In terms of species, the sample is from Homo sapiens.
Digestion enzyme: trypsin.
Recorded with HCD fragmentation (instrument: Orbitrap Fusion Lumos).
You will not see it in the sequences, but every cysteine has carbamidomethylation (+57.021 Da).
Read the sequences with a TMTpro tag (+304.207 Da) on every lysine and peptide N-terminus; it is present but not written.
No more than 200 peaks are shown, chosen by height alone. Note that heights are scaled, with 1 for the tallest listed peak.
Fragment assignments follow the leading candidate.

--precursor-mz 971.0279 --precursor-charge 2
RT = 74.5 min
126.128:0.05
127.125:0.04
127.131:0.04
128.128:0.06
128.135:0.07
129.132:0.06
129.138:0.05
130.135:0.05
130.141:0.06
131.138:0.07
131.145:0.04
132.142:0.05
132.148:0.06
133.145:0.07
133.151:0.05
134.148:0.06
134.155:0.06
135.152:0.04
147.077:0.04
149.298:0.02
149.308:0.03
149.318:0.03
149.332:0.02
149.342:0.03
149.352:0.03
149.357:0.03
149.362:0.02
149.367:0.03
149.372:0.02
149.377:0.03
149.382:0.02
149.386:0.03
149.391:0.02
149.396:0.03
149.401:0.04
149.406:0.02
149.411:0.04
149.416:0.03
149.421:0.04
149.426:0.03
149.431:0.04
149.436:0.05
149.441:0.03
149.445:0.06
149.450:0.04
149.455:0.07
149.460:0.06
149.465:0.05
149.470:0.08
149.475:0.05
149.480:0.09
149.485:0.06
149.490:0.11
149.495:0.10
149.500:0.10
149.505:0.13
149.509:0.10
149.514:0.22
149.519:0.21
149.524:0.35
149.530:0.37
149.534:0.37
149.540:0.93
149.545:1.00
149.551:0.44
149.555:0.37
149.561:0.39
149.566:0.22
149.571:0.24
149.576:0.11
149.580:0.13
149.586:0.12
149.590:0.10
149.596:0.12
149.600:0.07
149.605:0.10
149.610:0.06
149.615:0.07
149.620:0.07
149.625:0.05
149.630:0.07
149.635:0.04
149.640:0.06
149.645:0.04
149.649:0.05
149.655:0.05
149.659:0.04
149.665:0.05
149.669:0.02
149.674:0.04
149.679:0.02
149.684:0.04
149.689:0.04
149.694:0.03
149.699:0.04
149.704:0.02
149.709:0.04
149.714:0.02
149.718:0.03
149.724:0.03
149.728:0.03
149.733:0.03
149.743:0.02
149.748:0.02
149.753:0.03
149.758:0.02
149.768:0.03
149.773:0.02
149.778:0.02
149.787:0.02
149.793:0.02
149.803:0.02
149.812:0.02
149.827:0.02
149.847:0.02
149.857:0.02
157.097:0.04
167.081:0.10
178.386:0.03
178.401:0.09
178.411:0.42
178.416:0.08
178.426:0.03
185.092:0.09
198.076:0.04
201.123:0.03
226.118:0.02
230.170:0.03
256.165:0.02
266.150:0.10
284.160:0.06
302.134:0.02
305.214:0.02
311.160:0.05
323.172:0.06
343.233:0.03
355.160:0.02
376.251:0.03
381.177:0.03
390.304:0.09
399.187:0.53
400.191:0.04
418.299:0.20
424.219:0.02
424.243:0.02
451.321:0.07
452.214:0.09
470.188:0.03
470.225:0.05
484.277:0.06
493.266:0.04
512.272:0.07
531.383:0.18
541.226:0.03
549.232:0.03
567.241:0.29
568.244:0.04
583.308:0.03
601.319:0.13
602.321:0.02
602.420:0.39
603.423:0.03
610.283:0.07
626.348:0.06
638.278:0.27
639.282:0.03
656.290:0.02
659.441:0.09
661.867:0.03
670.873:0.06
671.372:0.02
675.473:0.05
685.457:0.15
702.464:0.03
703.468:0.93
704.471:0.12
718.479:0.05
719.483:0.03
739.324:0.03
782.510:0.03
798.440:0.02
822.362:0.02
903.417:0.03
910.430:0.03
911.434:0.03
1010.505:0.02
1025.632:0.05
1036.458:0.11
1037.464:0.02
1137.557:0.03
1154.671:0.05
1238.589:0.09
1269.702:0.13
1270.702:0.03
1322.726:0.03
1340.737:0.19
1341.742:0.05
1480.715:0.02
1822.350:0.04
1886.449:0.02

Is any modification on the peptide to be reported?
None.

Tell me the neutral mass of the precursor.
1940.041 Da. Working: subtract the proton mass 1.00728 from the m/z, then multiply by 2.

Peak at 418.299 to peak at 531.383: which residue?
Gap: 113.084 | Match: leucine or isoleucine (L/I) | Residue mass: 113.084

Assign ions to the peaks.
126.128 (reporter); 127.125 (reporter); 127.131 (reporter); 128.128 (reporter); 128.135 (reporter); 129.132 (reporter); 129.138 (reporter); 130.135 (reporter); 130.141 (reporter); 131.138 (reporter); 131.145 (reporter); 132.142 (reporter); 132.148 (reporter); 133.145 (reporter); 133.151 (reporter); 134.148 (reporter); 134.155 (reporter); 135.152 (reporter); 305.214 (whole tag); 390.304 (a1); 418.299 (b1); 531.383 (b2); 583.308 (y6-18); 601.319 (y6); 602.321 (y6 iso1); 602.420 (b3); 603.423 (b3 iso1); 675.473 (a4); 685.457 (b4-18); 703.468 (b4); 704.471 (b4 iso1); 782.510 (b5-18); 1025.632 (b7); 1154.671 (b8); 1238.589 (y12); 1269.702 (b9); 1270.702 (b9 iso1); 1322.726 (b10-18); 1340.737 (b10); 1341.742 (b10 iso1)

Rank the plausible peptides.
1. ILATPPQEDAPSVDIA [0.99]